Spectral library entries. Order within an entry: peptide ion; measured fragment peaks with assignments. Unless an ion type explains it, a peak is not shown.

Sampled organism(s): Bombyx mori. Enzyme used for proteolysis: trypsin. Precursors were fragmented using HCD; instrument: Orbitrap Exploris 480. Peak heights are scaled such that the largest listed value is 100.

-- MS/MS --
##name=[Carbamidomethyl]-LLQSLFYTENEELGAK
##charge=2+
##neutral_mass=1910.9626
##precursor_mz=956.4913
      m/z    Height       Ion
-----------------------------
   198.09         4 int. QS-H2O
   200.14         2    y2-H2O
   201.12         2    y2-NH3
   216.10         7   int. QS
   218.15         2        y2
   242.15         4   int. LQ
   244.09         2   int. EN
   256.20       100        a2
   275.17         9        y3
   284.20        40        b2
   311.17         9 int. LQS-H2O
   329.18         6  int. LQS
   348.19         2  int. SLF
   373.13         3  int. ENE
   388.26        11        y4
   412.26        20        b3
   474.19         2 int. TENE
   481.28        22    b4-H2O
   499.29        16        b4
   517.30         9        y5
   594.37        11    b5-H2O
   646.34         5        y6
   743.36         2    y7-NH3
   759.44         2        b6
   760.39        13        y7
   805.89         3 y14-H2O 2+
   871.42         2    y8-H2O
   889.43        11        y8
   990.48        27        y9
  1135.54         2   y10-H2O
  1136.52         2   y10-NH3
  1153.54        34       y10
  1282.61         3   y11-H2O
  1283.59         3   y11-NH3
  1300.61        40       y11
  1413.69        12       y12
  1482.71         3   y13-H2O
  1500.73        24       y13
  1610.79         4   y14-H2O
  1611.76        13   y14-NH3
  1628.79        14       y14
  1741.88         3       y15
Posterior probability: 0.85